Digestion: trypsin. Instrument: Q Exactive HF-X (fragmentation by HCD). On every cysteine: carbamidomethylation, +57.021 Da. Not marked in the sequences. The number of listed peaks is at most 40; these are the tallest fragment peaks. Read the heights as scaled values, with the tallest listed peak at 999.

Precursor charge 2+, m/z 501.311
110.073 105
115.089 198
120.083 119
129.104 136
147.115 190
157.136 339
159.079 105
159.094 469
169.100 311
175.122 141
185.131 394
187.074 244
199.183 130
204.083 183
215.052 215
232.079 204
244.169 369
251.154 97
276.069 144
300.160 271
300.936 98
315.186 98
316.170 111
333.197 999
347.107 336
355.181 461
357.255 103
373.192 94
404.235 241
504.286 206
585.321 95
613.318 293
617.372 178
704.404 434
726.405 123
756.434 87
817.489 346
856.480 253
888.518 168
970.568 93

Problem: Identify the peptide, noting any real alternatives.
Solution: LALSLTIDR
Probability: 99%

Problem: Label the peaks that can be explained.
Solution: a2 = 157.14; y1 = 175.12; b2 = 185.13; y4 = 504.29; y5 = 617.37; y6 = 704.40; y7 = 817.49

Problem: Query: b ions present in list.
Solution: b2.

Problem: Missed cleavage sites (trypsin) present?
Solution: Count: 0.

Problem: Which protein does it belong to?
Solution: Peptide ABC transporter substrate-binding protein (CNY62_04355, A0A1D2LU74, Brochothrix thermosphacta), residues 324 to 332.

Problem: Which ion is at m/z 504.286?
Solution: Peak m/z 504.286 -> y4: the last 4 residues (TIDR), charge 1+.